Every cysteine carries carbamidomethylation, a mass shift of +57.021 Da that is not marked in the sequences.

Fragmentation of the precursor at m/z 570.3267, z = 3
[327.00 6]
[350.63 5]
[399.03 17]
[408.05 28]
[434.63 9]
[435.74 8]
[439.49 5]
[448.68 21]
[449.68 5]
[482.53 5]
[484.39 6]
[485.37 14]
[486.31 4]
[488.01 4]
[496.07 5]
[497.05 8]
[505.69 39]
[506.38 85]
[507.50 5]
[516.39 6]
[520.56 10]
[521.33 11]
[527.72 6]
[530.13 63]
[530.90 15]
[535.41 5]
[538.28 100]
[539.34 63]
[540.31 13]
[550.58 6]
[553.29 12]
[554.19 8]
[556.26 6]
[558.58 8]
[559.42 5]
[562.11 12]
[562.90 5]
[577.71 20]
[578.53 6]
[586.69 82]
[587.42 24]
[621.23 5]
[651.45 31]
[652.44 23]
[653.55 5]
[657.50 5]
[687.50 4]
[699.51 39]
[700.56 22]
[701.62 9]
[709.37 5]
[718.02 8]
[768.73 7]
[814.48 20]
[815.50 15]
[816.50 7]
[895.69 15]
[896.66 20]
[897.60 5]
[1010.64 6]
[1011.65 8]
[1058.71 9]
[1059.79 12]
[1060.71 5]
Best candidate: KASVVTLPVYLN(deam)FTR [probable, 95%]
Monoisotopic mass: 1707.9560 Da; Matched intensity: 47%; Backbone bonds with an ion: 6 of 14; Protein: Cytoplasmic dynein 1 heavy chain 1 (Dync1h1, Q9JHU4); Protein positions: 4599-4613; Neutral mass: 1707.958 Da
Fragment assignments: b8(2+) = 399.03; y6(2+) = 408.05; b5 = 485.37; b5 iso1 = 486.31; y8-H2O(2+) = 497.05; y8(2+) = 505.69; b10(2+) = 530.13; y4 = 538.28; b11(2+) = 586.69; y5 = 651.45; b7 = 699.51; b7 iso1 = 700.56; y6 = 814.48; b9 = 895.69; y8 = 1010.64; b10 = 1058.71

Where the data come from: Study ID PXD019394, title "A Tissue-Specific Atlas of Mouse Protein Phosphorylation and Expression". The biological material was derived from Mus musculus. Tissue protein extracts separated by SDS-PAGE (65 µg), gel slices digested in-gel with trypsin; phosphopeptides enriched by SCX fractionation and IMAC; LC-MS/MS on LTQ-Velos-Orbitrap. Recorded for this sample: run type: fraction series; material: brain; extract: whole proteome, in-gel tryptic digest; fraction: 1. Protease: trypsin. How were the ions fragmented? By CID. The fragment scans are low resolution (about ±0.5 m/z).